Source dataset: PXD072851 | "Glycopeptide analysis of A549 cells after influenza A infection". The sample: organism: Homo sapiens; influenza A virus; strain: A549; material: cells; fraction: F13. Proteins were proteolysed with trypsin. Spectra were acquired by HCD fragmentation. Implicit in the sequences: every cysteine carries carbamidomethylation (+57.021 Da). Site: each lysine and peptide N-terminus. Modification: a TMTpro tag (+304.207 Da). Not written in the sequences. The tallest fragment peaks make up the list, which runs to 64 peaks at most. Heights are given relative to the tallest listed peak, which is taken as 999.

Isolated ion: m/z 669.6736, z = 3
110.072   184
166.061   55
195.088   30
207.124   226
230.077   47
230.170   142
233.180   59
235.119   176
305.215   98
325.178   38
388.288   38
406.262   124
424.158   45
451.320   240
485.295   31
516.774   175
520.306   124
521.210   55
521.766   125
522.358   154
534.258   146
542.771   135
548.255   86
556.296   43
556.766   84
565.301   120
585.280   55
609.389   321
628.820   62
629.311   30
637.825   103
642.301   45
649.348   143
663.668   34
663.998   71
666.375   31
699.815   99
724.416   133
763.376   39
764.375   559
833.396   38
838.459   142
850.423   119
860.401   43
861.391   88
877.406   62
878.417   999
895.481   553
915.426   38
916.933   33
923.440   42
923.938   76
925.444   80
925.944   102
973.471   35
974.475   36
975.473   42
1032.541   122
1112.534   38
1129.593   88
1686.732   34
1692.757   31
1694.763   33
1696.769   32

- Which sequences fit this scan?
  TNEDNPHGNDSAK [0.99]

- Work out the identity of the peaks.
  878.417 [b5], 764.375 [b4], 895.481 [y6], 609.389 [y3], 451.320 [y1], 207.124 [int PH-CO], 110.072 [imm H], 235.119 [int PH], 516.774 [y7++], 522.358 [y2], 649.348 [b3], 838.459 [y5], 724.416 [y4], 406.262 [b1], 520.306 [b2], 1032.541 [y7], 565.301 [y8++], 850.423 [a5], 699.815 [b10++], 305.215 [whole tag], 1129.593 [y8], 861.391 [b5-NH3], 548.255 [b7-NH3++], 556.766 [b7++], 663.998 [p-NH3+++], 521.210 [int PHGND], 585.280 [b8++], 230.077 [int DN], 642.301 [b9++], 424.158 [int HGND], 860.401 [b5-H2O], 556.296 [y8-H2O++], 975.473 [b6], 1112.534 [b7], 663.668 [p-H2O+++], 195.088 [int HG]

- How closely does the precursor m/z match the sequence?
  Error +2.0 ppm vs. calculated m/z 669.6723.